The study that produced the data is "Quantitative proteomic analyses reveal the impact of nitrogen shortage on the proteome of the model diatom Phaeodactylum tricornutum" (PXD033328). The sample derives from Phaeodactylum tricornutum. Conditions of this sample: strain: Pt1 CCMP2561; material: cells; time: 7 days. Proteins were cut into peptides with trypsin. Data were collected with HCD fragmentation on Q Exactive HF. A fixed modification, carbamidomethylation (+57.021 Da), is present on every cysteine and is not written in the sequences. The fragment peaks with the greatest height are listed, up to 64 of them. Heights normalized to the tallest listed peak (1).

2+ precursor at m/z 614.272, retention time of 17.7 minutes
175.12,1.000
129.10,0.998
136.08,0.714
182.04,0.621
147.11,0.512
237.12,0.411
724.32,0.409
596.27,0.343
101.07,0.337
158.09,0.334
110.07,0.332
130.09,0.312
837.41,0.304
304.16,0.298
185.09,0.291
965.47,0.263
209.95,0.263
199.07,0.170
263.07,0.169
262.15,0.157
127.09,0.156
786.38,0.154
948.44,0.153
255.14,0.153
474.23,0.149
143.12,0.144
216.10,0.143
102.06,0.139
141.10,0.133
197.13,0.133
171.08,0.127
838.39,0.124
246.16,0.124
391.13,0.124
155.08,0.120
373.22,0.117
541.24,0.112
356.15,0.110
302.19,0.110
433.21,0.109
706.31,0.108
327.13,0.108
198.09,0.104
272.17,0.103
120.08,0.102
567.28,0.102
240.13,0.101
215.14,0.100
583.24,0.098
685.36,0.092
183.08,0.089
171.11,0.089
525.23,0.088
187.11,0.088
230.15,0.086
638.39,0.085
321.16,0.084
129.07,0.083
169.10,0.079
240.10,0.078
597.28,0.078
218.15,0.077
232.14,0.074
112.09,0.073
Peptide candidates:
- DM(ox)QLQYEER | 0.99
PTMs: oxidation on M2
Calculated monoisotopic mass: 1226.5238 Da
Intensity explained: 40%
Protein: Uncharacterized protein (PHATRDRAFT_42958, B7FQ54)
Protein positions: 231-239
Taxon: Phaeodactylum tricornutum
Order not shown by the fragments: D1-M2, Y6-E7
Peak assignments: imm. Q 101.07, imm. E 102.06, imm. R-NH3 112.09, imm. Y 136.08, y1-NH3 158.09, y1 175.12, b2-CH4SO 199.07, b2 263.07, y2 304.16, b3-CH4SO 327.13, b3 391.13, y7-H2O++ 474.23, y4 596.27, y5-H2O 706.31, y5 724.32, y6 837.41, y7-NH3 948.44, y7 965.47